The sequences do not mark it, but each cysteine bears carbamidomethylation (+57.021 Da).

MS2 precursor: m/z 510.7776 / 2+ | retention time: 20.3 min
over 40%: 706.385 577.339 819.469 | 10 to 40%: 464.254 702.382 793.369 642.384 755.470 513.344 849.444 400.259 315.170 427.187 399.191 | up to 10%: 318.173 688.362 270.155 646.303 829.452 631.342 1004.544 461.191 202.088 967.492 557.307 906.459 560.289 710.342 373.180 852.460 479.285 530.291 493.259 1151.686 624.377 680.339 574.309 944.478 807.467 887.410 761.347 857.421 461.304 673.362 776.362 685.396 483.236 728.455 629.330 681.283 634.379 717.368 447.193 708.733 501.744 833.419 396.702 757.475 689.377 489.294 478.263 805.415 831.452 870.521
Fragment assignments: 464.254 y4+, 577.339 y5+ +L, 706.385 y6+ +E, 819.469 y7+ +L, 315.170 b3+ +SNL, 761.347 b7+, 400.259 y4-CH4SO+, 513.344 y5-CH4SO+, 642.384 y6-CH4SO+, 688.362 y6-H2O+, 755.470 y7-CH4SO+, 427.187 b4-NH3+, 857.421 b8-NH3+, 447.193 internal-ELGM[+15.9949]
Proposed peptide: SNLELGM[+15.9949]LK
How sure: confident, 99%
Monoisotopic mass: 1019.5321 Da
Mass error: +8.3 ppm
Matched intensity: 60%
Cleavages seen: 5 of 8
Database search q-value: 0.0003
Observed mass: 1019.541 Da
Order taken from the database: S1-N2, G6-M7, L8-K9

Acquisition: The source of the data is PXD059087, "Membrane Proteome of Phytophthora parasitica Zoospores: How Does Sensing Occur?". The sample was prepared from Phytophthora nicotianae. Sample details: material: zoospore flagella membrane fraction; time: zoospore stage; medium: V8 liquid medium, then 2% water agar for 7 days, zoospores released in water; extract: membrane-enriched (Mem-PER), SDS-PAGE gel band in-gel tryptic digest. The protease used was trypsin. The experiment used timsTOF Pro as its mass spectrometer.